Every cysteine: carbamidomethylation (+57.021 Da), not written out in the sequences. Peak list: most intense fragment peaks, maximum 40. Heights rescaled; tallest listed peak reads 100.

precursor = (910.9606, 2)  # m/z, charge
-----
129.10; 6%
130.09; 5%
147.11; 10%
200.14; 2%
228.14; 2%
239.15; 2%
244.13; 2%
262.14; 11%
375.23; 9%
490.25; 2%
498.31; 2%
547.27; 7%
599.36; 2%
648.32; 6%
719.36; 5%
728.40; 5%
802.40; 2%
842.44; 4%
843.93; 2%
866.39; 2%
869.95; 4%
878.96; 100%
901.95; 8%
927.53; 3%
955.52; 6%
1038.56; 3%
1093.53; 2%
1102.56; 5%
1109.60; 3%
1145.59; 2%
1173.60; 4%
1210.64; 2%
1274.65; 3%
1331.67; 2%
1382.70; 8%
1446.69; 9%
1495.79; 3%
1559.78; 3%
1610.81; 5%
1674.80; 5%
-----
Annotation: prec-CH4SO++ = 878.96, y2+ = 262.14, y1+ = 147.11, y3+ = 375.23, b13+ = 1446.69, prec-H2O++ = 901.95, b13-CH4SO+ = 1382.70, y5+ = 547.27, y1-H2O+ = 129.10, b8+ = 955.52, y6+ = 648.32, b15-CH4SO+ = 1610.81, y7+ = 719.36, b15+ = 1674.80, b9+ = 1102.56, b6+ = 728.40, y1-NH3+ = 130.09, b7+ = 842.44, b10+ = 1173.60, a8+ = 927.53, b10-CH4SO+ = 1109.60, b11+ = 1274.65, b9-CH4SO+ = 1038.56, b14+ = 1559.78, y8-CH4SO+ = 802.40, b4+ = 498.31, b11-CH4SO+ = 1210.64, b2-NH3+ = 239.15, y4+ = 490.25, int. NL = 228.14, y8+ = 866.39, y2-H2O+ = 244.13, int. NL-CO = 200.14, y10+ = 1093.53, b5+ = 599.36, b12+ = 1331.67
Match: VREITENLM[+15.9949]ATGDLDK [0.99]
Modifications: oxidation on M9
Monoisotopic mass: 1819.8986 Da
Precursor mass error: +4.4 ppm
Bond coverage: 12 of 15
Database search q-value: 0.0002
Stretches of unproven order: V1-I4

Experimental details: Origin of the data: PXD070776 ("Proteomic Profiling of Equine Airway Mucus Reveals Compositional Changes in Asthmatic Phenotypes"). The sample comes from Equus caballus. Conditions of this sample: material: airway mucus from bronchoalveolar lavage fluid; extract: Alcian Blue precipitated mucus pellet, FASP tryptic digest. The enzyme used for digestion was trypsin. The fragmentation method was HCD, and the measurements were made on Q Exactive HF.